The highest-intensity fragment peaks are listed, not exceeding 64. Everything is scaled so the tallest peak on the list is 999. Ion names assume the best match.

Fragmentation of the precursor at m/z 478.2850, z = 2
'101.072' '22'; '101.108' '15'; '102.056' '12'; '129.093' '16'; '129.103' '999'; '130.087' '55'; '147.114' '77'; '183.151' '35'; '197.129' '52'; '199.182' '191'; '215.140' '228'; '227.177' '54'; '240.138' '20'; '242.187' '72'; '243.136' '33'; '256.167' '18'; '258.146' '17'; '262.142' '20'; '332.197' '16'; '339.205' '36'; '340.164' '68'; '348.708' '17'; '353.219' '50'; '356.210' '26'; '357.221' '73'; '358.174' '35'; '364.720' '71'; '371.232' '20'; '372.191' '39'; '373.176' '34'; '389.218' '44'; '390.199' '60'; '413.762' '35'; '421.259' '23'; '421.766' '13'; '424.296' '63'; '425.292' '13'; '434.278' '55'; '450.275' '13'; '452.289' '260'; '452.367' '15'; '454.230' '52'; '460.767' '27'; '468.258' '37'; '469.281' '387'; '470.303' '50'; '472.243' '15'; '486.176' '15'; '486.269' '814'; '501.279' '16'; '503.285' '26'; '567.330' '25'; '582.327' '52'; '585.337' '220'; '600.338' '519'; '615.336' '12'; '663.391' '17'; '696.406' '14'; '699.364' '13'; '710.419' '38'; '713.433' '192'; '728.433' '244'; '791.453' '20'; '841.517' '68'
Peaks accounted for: 147.114 y1; 332.197 y3; 389.218 y4; 486.269 y5; 585.337 y6; 713.433 y7; 357.221 y7++; 413.762 y8++; 243.136 b2; 371.232 b3; 470.303 b4; 129.103 y1-H2O; 130.087 y1-NH3; 258.146 y2-NH3; 372.191 y4-NH3; 696.406 y7-NH3; 348.708 y7-NH3++; 353.219 b3-H2O; 452.289 b4-H2O; 663.391 b7-H2O; 791.453 b8-H2O; 102.056 a1; 215.140 a2; 469.281 prec-H2O++; 197.129 int VP; 242.187 int IK; 340.164 int PGGQ; 101.072 Q immonium; 101.108 K immonium
Match: EIKVPGGQK
Conf.: firm
PTMs: none
Elemental formula: C42H74N12O13
Precursor error: +5.9 ppm
Explained intensity: 67%
Backbone bonds with an ion: 7 of 8
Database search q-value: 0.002
Precursor neutral mass: 954.555 Da

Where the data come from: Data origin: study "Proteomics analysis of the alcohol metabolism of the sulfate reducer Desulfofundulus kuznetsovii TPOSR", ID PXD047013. Species sampled: Desulfofundulus sp. TPOSR. Recorded for this sample: strain: TPOSR (DSM 110707); genome: GCF_011393055.1; material: cells; time: mid-exponential phase. The proteins were cleaved with trypsin. Fragmentation was carried out by HCD, with Orbitrap Exploris 480 as the instrument.